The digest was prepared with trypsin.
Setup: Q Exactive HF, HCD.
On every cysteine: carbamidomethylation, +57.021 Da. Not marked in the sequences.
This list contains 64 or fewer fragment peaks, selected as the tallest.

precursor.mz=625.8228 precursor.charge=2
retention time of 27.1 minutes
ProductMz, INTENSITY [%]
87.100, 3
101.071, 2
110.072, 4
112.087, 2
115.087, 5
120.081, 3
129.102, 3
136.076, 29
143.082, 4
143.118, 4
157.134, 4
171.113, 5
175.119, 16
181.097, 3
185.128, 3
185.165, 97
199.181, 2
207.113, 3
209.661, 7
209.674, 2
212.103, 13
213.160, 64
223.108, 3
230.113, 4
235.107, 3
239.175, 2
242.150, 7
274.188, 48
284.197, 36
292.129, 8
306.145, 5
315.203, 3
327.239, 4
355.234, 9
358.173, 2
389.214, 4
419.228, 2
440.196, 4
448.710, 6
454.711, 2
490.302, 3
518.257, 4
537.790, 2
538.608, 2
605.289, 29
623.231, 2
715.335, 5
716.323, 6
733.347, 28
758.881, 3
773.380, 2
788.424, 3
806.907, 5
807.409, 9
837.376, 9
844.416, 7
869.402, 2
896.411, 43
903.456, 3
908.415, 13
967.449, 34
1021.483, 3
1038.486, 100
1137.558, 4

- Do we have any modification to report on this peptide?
  No modification to report.

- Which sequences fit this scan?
  LVAAYQSEDVR [99%]

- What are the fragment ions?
  Imm-Q (101.071); Imm-R-NH3 (112.087); int(AA-CO) (115.087); Imm-Y (136.076); int(AA) (143.082); int(VA-CO) (143.118); int(VA) (171.113); y1 (175.119); a2 (185.165); int(AY-CO) (207.113); b2 (213.160); int(AY) (235.107); int(VAA) (242.150); y2 (274.188); b3 (284.197); int(YQ) (292.129); int(AAY) (306.145); a4 (327.239); b4 (355.234); y6-H2O^2 (358.173); y3 (389.214); y7-NH3^2 (440.196); y7^2 (448.710); y4 (518.257); y5 (605.289); y6-H2O (715.335); y6-NH3 (716.323); y6 (733.347); b8-H2O (844.416); y7 (896.411); y8 (967.449); y9 (1038.486); y10 (1137.558)

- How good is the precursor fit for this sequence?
  The calculated value is m/z 625.8224, and the resulting error is +0.6 ppm.

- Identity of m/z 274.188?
  The peak at m/z 274.188 is assigned to y2, which represents the last 2 residues (VR), charge 1+.

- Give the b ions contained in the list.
  b2, b3 and b4.

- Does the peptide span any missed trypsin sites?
  Count: 0.